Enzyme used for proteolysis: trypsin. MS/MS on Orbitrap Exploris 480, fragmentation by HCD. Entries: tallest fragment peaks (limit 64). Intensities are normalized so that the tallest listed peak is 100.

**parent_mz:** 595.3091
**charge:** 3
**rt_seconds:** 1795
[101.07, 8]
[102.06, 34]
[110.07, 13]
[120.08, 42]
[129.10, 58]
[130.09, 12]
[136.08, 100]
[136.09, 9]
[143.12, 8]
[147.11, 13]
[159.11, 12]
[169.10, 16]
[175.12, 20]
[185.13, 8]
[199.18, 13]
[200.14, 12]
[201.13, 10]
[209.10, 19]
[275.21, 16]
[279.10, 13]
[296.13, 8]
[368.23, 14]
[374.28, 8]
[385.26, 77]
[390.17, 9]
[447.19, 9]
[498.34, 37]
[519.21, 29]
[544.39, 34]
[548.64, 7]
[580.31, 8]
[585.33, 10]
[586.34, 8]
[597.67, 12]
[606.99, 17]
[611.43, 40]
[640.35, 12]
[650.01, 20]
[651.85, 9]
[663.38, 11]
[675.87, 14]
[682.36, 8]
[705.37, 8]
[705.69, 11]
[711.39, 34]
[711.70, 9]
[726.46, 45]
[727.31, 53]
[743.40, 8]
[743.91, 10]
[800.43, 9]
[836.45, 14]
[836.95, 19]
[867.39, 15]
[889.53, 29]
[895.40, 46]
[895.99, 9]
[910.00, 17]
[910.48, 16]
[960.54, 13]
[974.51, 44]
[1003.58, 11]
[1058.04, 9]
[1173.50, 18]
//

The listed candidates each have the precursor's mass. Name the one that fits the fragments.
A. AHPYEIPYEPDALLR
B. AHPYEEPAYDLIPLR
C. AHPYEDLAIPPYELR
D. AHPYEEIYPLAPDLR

Answer: B

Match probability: 99%
Labelled peaks:
136.08: imm(Y)
385.26: y3
727.31: b6
895.40: b8
726.46: y6
611.43: y5
498.34: y4
102.06: imm(E)
889.53: y7
175.12: y1
209.10: b2
1173.50: b10
169.10: int(PA)
368.23: y3-NH3
110.07: imm(H)
279.10: int(YD)
585.33: y10-NH3²⁺
447.19: int(PAYD)
390.17: int(PYE)